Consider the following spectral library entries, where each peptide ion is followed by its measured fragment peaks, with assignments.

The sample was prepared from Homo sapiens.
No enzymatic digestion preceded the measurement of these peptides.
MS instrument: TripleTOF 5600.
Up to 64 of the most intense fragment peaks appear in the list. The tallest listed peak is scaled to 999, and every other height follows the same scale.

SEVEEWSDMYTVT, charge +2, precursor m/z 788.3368
136.076 823 imm(Y)
138.052 259
173.131 200
201.122 399 y2-18
217.082 999 b2
227.138 209
239.145 217
241.090 351
251.105 218
255.119 249
257.175 250
282.131 218
286.105 252
316.145 496 b3
346.160 196
359.152 290
371.141 362
385.149 575
389.143 197 internal WSD
397.147 326
410.148 229
427.165 252
441.161 198
445.188 512 b4
448.229 214
451.205 199
457.202 530
467.216 233
482.181 253
514.195 236
515.206 206
528.228 203
533.217 203
544.251 288
547.226 347
550.284 221
552.231 252
557.233 273
574.241 446 b5
580.210 275
586.260 192
593.283 276
614.277 185 y5
673.277 247
675.300 211
685.319 243
742.301 215 b6-18
748.306 219
760.309 689 b6
766.292 198
768.354 223
813.403 207
929.481 189
939.436 227
944.383 379
960.354 190
962.368 228 b8
1075.414 313 b9-18
1123.436 198
1221.433 324
1319.621 207
1331.615 291
1339.517 500 b11-18
1372.086 210
Confidence in the match: 0.99

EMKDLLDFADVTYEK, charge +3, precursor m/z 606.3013
120.081 876 imm(F)
129.102 291 y1-18
136.077 112 imm(Y)
159.088 105
201.087 158
215.096 139
227.172 173
229.115 218
235.105 249
237.123 140
244.125 109
258.141 221 y2-18
258.153 108
263.100 109
265.115 282
276.154 220 y2
293.219 112
298.137 128
399.201 148
433.201 147
439.214 193 y3
468.183 195
486.178 125
486.191 286
522.253 111 y4-18
540.257 558
540.274 314 y4
554.343 145
585.323 139
599.266 376
599.287 674 b5-18
617.285 107
617.297 105 b5
639.309 232 b11^2+
639.326 448
639.341 142 y5
712.379 117 b6-18
754.351 999
754.366 557 y6
754.381 240
825.359 132
825.375 548
825.389 777
825.408 247 y7
827.363 132 b14-17^2+
827.383 357
827.400 227 b7-18
827.422 112
845.389 133
845.401 323 b7
845.416 209
964.448 219
971.402 176
971.420 135
972.468 155 y8
974.434 116
974.458 235 b8-18
992.482 119 b8
1063.497 159 b9
1079.459 137
1087.457 127
1087.498 224 y9
1160.535 115 b10-18
1313.683 106 y11
Confidence in the match: 0.90